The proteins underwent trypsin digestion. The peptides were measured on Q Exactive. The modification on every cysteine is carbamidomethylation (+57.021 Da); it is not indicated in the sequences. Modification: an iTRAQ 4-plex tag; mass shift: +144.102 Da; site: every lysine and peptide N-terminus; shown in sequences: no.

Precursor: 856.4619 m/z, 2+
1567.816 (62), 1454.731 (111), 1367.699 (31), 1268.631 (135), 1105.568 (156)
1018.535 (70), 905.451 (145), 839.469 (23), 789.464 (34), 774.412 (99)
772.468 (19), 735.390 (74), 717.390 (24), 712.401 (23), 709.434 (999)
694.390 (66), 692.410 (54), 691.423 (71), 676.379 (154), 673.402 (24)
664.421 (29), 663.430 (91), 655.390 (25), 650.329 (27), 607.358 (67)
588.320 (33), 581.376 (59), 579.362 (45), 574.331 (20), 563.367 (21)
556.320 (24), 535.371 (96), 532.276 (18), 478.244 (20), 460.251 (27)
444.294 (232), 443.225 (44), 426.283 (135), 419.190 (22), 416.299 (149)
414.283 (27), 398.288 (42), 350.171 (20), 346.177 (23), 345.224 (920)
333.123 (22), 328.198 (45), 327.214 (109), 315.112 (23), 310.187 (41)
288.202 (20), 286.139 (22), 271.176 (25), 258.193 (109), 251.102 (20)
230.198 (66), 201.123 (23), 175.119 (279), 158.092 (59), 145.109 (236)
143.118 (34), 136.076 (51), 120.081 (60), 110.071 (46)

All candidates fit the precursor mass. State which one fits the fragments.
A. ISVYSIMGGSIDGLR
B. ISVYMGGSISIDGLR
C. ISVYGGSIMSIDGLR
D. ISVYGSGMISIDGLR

Answer: A

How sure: high
Peak labels: y1 = 175.12; y2 = 288.20; y4 = 460.25; y7 = 717.39; y8 = 774.41; y9 = 905.45; y10 = 1018.54; y11 = 1105.57; y12 = 1268.63; y14 = 1454.73; b1 = 258.19; b2 = 345.22; b3 = 444.29; b4 = 607.36; b5 = 694.39; b12 = 1367.70; y1-NH3 = 158.09; y2-NH3 = 271.18; y3-NH3 = 328.20; y4-NH3 = 443.23; b2-H2O = 327.21; b3-H2O = 426.28; b5-H2O = 676.38; b6-H2O = 789.46; a1 = 230.20; a3 = 416.30; a4 = 579.36; internal-SI = 201.12; internal-YS = 251.10; internal-IDG = 286.14; internal-MGGS = 333.12; internal-SVY = 350.17; Imm-Y = 136.08; cleaved tag = 145.11